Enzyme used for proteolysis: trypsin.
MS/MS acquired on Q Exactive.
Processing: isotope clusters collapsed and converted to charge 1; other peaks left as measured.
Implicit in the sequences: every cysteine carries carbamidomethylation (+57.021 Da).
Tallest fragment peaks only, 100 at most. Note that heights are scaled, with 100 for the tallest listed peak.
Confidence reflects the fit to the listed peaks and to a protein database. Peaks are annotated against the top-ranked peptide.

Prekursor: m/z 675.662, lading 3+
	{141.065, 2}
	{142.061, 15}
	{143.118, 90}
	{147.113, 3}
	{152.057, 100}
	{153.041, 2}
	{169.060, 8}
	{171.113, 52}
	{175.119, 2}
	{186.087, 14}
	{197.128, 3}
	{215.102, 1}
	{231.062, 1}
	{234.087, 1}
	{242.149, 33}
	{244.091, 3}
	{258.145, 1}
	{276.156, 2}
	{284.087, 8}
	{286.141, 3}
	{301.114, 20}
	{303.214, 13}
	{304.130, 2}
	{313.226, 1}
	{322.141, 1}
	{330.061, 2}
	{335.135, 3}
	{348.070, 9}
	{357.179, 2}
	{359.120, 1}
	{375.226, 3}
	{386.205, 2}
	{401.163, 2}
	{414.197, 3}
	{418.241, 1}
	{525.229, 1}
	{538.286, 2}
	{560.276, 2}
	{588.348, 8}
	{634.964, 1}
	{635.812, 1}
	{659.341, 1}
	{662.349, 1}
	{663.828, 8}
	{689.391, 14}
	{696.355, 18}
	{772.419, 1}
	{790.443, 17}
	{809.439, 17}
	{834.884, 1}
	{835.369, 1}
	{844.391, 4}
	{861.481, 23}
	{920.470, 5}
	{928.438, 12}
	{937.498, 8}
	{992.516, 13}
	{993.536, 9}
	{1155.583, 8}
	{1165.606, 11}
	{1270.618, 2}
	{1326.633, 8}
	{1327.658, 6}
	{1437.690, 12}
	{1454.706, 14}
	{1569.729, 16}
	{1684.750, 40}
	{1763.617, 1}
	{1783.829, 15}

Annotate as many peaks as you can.
147.113: y1, 303.214: y2, 418.241: y3, 588.348: y5, 689.391: y6, 790.443: y7, 861.481: y8, 992.516: y9, 1155.583: y10, 1326.633: y12, 663.828: y12 2+, 1454.706: y13, 1569.729: y14, 1684.750: y15, 1783.829: y16, 171.113: b2, 242.149: b3, 1437.690: y13-NH3, 143.118: a2, 186.087: internal QG, 215.102: internal VD, 231.062: internal DD, 244.091: internal DQ, 286.141: internal AVD, 301.114: internal DQG, 304.130: internal MAT, 335.135: internal GNY, 359.120: internal DDQ

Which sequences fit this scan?
GIAVDDQGNYMATTGLDRK (0.99)